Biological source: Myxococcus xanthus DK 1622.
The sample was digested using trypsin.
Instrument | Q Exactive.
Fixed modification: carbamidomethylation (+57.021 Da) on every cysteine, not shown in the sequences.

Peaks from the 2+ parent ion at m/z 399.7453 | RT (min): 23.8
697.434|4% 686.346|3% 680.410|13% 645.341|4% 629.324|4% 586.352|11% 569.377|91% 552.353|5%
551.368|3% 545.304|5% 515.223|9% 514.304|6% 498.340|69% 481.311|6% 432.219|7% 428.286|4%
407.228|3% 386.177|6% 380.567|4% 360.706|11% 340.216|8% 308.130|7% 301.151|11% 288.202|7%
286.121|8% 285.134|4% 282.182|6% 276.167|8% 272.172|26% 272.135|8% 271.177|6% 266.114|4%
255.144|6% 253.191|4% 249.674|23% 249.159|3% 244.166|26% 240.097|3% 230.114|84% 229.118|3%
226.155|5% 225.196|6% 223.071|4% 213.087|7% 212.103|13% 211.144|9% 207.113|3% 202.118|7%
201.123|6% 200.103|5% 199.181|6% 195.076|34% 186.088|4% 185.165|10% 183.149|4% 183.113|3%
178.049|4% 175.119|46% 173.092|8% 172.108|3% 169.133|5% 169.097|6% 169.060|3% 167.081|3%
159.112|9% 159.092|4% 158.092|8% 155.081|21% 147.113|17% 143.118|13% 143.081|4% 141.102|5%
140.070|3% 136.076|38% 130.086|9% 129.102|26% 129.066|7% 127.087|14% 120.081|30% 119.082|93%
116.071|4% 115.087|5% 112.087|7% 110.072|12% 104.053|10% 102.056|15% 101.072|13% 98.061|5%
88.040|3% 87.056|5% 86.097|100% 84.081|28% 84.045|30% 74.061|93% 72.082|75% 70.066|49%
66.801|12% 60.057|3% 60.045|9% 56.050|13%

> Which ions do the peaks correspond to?
y1 +R (175.12) | y2 +I (288.20) | y4 +PL (498.34) | y4++ (249.67) | y5 +A (569.38) | y6 +Q (697.43) | b2 +TQ (230.11) | b3 +A (301.15) | y1-NH3 (158.09) | y2-NH3 (271.18) | y4-NH3 (481.31) | y5-NH3 (552.35) | y6-NH3 (680.41) | b2-H2O (212.10) | b2-NH3 (213.09) | a1 (74.06) | a2 (202.12) | int AP-CO (141.10) | int AP (169.10) | int QA-CO (172.11) | int PL-CO (183.15) | int QA (200.10) | int PL (211.14) | int APL (282.18) | imm(P) (70.07) | imm(Q-NH3) (84.05) | imm(L/I) (86.10) | imm(Q) (101.07) | imm(R-NH3) (112.09)

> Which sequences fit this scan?
TQAPLIR - very strong

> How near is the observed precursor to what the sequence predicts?
m/z (calc) = 399.7452; error = +0.1 ppm.

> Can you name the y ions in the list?
y1, y2, y4, y5 and y6.

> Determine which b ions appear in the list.
b2 and b3.